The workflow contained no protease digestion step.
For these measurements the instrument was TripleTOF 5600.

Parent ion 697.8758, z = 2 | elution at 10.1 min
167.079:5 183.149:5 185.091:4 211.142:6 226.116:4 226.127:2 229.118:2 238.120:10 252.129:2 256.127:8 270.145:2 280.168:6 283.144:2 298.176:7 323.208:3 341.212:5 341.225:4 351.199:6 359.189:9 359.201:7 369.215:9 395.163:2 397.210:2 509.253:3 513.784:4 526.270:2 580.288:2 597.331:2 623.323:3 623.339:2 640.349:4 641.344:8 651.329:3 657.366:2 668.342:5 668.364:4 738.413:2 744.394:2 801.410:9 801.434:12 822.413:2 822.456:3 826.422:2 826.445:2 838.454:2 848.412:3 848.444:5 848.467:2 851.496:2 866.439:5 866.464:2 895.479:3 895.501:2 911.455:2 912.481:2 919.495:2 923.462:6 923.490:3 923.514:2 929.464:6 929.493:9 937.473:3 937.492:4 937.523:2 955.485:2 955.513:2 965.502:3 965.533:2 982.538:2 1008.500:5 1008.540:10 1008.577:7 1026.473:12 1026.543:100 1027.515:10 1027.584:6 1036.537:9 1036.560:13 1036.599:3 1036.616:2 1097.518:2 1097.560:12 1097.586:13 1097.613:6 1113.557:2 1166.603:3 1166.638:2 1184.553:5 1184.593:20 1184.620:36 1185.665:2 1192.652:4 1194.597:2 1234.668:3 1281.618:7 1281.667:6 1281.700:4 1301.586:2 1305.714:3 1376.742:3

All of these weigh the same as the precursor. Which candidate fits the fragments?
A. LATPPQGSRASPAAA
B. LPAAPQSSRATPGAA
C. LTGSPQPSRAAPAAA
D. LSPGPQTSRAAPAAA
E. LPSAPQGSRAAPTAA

Best fit: E

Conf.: 99%
Assignments: y4 at 359.189, y7 at 657.366, y8 at 744.394, y9 at 801.410, y10 at 929.493, y11 at 1026.543, y12 at 1097.560, y13 at 1184.593, y14 at 1281.667, b2 at 211.142, b3 at 298.176, b4 at 369.215, b10 at 965.502, b11 at 1036.560, b13 at 1234.668, b14 at 1305.714, y7-NH3 at 640.349, y10-H2O at 911.455, y11-H2O at 1008.540, y13-H2O at 1166.603, b3-H2O at 280.168, b4-H2O at 351.199, a2 at 183.149, a10 at 937.523, internal-PS at 185.091, internal-PQ at 226.116, internal-PSA-H2O at 238.120, internal-PSA at 256.127, internal-APT at 270.145, internal-PQGSR at 526.270